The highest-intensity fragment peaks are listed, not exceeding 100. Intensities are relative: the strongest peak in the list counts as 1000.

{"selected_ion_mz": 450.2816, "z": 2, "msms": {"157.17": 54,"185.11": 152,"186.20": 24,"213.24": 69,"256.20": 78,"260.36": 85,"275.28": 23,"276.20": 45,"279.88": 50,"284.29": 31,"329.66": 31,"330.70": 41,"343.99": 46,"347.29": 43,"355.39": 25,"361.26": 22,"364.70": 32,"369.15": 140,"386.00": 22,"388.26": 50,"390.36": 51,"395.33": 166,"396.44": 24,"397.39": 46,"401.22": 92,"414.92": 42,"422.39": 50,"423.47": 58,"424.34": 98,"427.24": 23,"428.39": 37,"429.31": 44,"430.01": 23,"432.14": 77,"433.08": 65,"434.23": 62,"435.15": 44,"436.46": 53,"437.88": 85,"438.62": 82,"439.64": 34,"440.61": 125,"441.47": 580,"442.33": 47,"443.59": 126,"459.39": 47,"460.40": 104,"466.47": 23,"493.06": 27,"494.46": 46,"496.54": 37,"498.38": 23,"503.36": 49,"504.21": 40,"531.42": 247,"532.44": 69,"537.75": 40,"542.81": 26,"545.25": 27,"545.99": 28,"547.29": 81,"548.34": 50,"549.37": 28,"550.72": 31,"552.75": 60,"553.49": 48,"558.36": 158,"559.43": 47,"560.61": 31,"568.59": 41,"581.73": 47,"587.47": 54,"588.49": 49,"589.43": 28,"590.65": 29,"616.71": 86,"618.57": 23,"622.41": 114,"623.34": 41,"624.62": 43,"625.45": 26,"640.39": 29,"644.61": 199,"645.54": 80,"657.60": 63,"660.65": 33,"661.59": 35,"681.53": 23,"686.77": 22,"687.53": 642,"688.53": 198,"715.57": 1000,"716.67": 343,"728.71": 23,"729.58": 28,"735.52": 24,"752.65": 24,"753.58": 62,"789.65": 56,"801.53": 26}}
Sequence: ALALALAEK, 0.99
Mods: none
Matched intensity: 41%
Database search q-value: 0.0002
Neutral mass: 898.549 Da
Order taken from the database: A1-L2
Assigned peaks: 185.11 is b2; 256.20 is b3; 276.20 is y2; 347.29 is y3; 369.15 is b4; 422.39 is b5-H2O; 441.47 is precursor-H2O 2+; 460.40 is y4; 531.42 is y5; 532.44 is y5 13C; 553.49 is b6; 624.62 is b7; 644.61 is y6; 645.54 is y6 13C; 715.57 is y7; 716.67 is y7 13C; 735.52 is b8-H2O; 753.58 is b8

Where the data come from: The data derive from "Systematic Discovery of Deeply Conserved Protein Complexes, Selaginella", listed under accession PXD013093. The sample originates from Selaginella moellendorffii. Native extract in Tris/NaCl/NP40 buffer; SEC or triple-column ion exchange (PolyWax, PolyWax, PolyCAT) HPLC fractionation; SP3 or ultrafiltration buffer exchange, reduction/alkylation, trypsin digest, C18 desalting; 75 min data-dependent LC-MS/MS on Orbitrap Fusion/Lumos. Sample details: run type: fraction series; material: green tissue; extract: native protein extract, size exclusion chromatography; fraction: SEC fraction 12. Peptides were produced with trypsin as the protease. MS instrument: Orbitrap Fusion Lumos. The fragment scans are low resolution (about ±0.5 m/z).